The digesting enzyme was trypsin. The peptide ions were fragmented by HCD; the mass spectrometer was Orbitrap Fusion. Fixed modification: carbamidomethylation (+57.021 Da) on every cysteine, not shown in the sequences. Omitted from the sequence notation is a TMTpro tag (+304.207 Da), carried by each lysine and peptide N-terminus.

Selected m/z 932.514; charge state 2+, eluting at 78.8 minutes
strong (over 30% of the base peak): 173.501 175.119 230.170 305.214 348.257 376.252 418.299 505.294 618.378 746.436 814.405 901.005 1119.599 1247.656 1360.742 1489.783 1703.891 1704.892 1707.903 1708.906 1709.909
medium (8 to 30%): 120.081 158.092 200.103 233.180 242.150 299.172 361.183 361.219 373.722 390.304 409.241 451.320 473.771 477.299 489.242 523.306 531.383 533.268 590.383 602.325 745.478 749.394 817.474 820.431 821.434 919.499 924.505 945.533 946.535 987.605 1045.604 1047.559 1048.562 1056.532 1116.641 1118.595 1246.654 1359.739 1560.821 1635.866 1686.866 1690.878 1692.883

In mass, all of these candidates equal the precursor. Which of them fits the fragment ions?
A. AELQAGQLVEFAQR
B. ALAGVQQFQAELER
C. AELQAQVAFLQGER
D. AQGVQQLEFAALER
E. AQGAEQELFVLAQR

Candidate C: AELQAQVAFLQGER. Ion types: b and y; matched: 11 for A, 3 for B, 17 for C, 3 for D and 3 for E.

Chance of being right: 0.99
Annotation:
| m/z | ion |
|---|---|
| 505.29 | b2 |
| 376.25 | b1 |
| 175.12 | y1 |
| 305.21 | whole tag |
| 746.44 | b4 |
| 348.26 | a1 |
| 618.38 | b3 |
| 946.54 | b6 iso1 |
| 817.47 | b5 |
| 945.53 | b6 |
| 1118.60 | y10 |
| 821.43 | y7 iso1 |
| 820.43 | y7 |
| 361.18 | y3 |
| 919.50 | y8 |
| 749.39 | y6 |
| 489.24 | y4 |
| 1047.56 | y9 |
| 477.30 | a2 |
| 602.33 | y5 |
| 1359.74 | y12 |
| 1246.65 | y11 |
| 158.09 | y1-17 |
| 120.08 | immonium F |
| 590.38 | a3 |
| 299.17 | internal-AQV |